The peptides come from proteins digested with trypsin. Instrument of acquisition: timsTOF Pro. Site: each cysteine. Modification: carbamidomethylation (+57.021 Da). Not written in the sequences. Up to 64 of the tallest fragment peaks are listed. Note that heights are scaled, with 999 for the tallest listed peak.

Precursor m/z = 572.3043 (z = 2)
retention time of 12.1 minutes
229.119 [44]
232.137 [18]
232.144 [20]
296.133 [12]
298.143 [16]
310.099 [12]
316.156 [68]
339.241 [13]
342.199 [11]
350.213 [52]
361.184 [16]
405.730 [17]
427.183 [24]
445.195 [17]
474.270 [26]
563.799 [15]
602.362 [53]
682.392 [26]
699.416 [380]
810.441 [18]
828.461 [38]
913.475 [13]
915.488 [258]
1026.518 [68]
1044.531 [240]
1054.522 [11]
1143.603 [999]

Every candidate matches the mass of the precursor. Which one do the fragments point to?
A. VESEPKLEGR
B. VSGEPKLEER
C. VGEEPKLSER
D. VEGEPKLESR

Candidate A. The b and y ion matches total 12 for A, 1 for B, 1 for C and 3 for D.

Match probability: 99%
Ions assigned: [(1143.603, "precursor"), (699.416, "y6"), (915.488, "y8"), (1044.531, "y9"), (316.156, "b3"), (1026.518, "y9-H2O"), (602.362, "y5"), (350.213, "y6++"), (229.119, "b2"), (828.461, "y7"), (474.270, "y4"), (682.392, "y6-NH3"), (427.183, "b4-H2O"), (810.441, "y7-H2O"), (232.137, "y2"), (445.195, "b4"), (405.730, "y7-H2O++"), (298.143, "b3-H2O"), (361.184, "y3"), (563.799, "precursor-NH3++"), (339.241, "int. PKL")]